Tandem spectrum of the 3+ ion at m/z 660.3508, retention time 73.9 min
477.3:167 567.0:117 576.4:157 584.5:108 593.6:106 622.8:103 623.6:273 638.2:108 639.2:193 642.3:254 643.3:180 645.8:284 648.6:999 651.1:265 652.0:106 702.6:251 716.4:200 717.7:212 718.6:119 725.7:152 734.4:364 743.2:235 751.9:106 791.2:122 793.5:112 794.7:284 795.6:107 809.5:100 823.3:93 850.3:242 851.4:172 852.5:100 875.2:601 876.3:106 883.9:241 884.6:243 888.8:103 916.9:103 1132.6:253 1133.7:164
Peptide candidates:
1. VLSVLNVDYELASVDGGTK	0.90
Modified residues: none | Matched intensity: 38% | Cleavages seen: 6 of 18 | Source protein: Cytosol non-specific dipeptidase (pepD, Q189Q4) | Protein's organism: Clostridioides difficile | Order taken from the database: V1-V4, L5-E10, A12-S13, G16-K19
Peak assignments:
477.3 167 y5
567.0 117 b10++
576.4 157 y6
584.5 108 none
593.6 106 none
622.8 103 none
623.6 273 b11++
638.2 108 none
639.2 193 none
642.3 254 none
643.3 180 none
645.8 284 none
648.6 999 none
651.1 265 none
652.0 106 none
702.6 251 b13++
716.4 200 y8-H2O
717.7 212 none
718.6 119 none
725.7 152 b7 or y14-H2O++
734.4 364 y8
743.2 235 b14-H2O++
751.9 106 none
791.2 122 y15++
793.5 112 none
794.7 284 none
795.6 107 none
809.5 100 b15++
823.3 93 none
850.3 242 none
851.4 172 none
852.5 100 none
875.2 601 y17-H2O++
876.3 106 none
883.9 241 none
884.6 243 none
888.8 103 none
916.9 103 none
1132.6 253 b10
1133.7 164 b10 13C

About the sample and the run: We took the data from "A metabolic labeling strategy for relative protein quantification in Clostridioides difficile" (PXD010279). The sample was taken from Clostridioides difficile 630. Experimental condition: strain: 630Δerm; material: cells; extract: cytosolic protein fraction; medium: brain heart infusion (BHI) complex medium; time: late exponential phase; internal standard: 15N-labelled cells grown on 15N-CDCM. Digestion was done with trypsin. Spectra were recorded on LTQ Orbitrap Velos using CID fragmentation. Fragment tolerance: 0.5 m/z.